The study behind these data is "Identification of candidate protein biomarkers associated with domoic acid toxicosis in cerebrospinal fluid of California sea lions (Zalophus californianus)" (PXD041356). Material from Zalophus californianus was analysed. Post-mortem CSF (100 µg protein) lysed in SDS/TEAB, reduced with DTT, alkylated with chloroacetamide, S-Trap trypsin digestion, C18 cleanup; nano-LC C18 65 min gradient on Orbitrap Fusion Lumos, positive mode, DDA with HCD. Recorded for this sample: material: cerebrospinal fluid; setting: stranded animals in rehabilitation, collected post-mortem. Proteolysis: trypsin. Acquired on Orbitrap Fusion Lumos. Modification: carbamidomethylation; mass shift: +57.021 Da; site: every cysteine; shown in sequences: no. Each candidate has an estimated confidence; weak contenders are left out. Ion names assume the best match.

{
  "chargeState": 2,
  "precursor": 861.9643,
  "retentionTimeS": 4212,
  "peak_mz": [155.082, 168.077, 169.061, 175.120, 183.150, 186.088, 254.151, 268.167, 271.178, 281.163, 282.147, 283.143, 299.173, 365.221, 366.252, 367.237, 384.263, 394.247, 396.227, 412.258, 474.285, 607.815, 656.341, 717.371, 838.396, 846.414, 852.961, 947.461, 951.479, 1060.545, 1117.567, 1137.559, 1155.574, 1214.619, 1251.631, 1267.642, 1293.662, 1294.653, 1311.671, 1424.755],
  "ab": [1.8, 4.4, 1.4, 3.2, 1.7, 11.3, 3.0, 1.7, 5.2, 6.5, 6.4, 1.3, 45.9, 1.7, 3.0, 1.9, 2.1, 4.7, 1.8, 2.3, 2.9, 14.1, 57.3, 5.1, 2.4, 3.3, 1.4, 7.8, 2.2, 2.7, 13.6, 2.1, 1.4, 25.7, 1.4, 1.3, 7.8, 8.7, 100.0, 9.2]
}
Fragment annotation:
175.12  y1 +R
474.29  y3 +LW
717.37  y5 +NE
846.41  y6 +E
947.46  y7 +T
1060.55  y8 +L
1117.57  y9 +G
1214.62  y10 +P
607.82  y10^2
1311.67  y11 +P
656.34  y11^2
1424.76  y12 +I
186.09  b2 +QG
299.17  b3 +I
412.26  b4 +I
1293.66  y11-H2O
1294.65  y11-NH3
168.08  b2-H2O
169.06  b2-NH3
281.16  b3-H2O
282.15  b3-NH3
394.25  b4-H2O
271.18  a3
384.26  a4
852.96  prec-H2O^2
155.08  internal PG
268.17  internal PGL
365.22  internal IPPG
Rank 1: QGIIPPGLTENELWR (prob. 99%)
Mods: none; Formula: C78H123N21O23; Monoisotopic mass: 1721.9101 Da; Precursor error: +2.3 ppm; Matched intensity: 94%; Cleavages seen: 11 of 14; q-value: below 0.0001; Protein's organism: Zalophus californianus; Observed mass: 1721.914 Da